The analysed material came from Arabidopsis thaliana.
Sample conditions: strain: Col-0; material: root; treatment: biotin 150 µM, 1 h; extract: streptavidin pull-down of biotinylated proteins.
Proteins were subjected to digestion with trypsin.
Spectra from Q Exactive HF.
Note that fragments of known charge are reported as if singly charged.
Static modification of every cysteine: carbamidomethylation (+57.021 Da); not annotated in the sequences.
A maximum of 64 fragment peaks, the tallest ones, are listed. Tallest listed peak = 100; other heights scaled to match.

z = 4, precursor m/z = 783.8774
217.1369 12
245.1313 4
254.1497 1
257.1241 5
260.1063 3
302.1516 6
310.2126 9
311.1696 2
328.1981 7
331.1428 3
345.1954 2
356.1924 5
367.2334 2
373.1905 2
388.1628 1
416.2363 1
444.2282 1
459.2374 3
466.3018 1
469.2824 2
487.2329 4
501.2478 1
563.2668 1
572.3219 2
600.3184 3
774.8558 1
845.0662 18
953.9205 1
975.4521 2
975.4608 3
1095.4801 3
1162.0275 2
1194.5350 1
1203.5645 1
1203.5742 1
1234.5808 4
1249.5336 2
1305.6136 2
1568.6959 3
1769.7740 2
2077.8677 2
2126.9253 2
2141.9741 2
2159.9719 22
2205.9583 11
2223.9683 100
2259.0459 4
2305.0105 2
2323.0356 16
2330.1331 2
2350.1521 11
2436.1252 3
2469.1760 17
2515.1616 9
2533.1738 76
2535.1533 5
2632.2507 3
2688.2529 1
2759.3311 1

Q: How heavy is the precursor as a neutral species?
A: By the relation M = (m/z − 1.00728) × 4, M is 3131.480 Da.

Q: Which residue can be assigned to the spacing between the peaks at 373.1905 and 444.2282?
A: Taking the difference yields 71.0377, in agreement with alanine (A), residue mass 71.0371.

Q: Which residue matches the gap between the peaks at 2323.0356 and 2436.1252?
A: Here the gap is 113.0896, a match for leucine or isoleucine (L/I) with its residue mass of 113.0841.

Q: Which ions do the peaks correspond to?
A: {"a2": 217.1369, "b2": 245.1313, "GVP internal": 254.1497, "GAAG internal": 257.1241, "MGA internal": 260.1063, "b3": 302.1516, "VPL internal": 310.2126, "MGAA internal": 331.1428, "a4": 345.1954, "GVPL internal": 367.2334, "b4": 373.1905, "b5": 444.2282, "b6": 501.2478, "y5": 563.2668, "a7": 572.3219, "b7": 600.3184, "y22³⁺": 845.0662, "y16²⁺": 953.9205, "y8": 975.4521, "y20²⁺": 1162.0275, "y10": 1203.5645, "y15": 1769.7740, "y18": 2126.9253, "y19-CH4SO": 2159.9719, "y19-H2O": 2205.9583, "y19": 2223.9683, "y20-CH4SO": 2259.0459, "y20-H2O": 2305.0105, "y20": 2323.0356, "y21": 2436.1252, "y22-CH4SO": 2469.1760, "y22-H2O": 2515.1616, "y22": 2533.1738, "y23": 2632.2507}

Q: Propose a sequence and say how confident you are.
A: IMGAAGVPLVPGYHGHEQDIDHM[Oxidation]KSEAEK
ID confidence: 99%

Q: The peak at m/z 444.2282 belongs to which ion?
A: m/z 444.2282 is assigned as b5, that is, the first 5 residues (IMGAA), charge 1+.

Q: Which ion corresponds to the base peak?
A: Peak at m/z 2223.9683, assigned y19: the last 19 residues (PGYHGHEQDIDHMKSEAEK), charge 1+.

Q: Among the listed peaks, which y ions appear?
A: y5, y8, y10, y15, y16, y18, y19, y20, y21, y22 and y23.

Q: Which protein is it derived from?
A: Methylcrotonoyl-CoA carboxylase subunit alpha, mitochondrial (MCCA, Q42523), residues 158 to 186 (other genes whose proteins hold it: 2).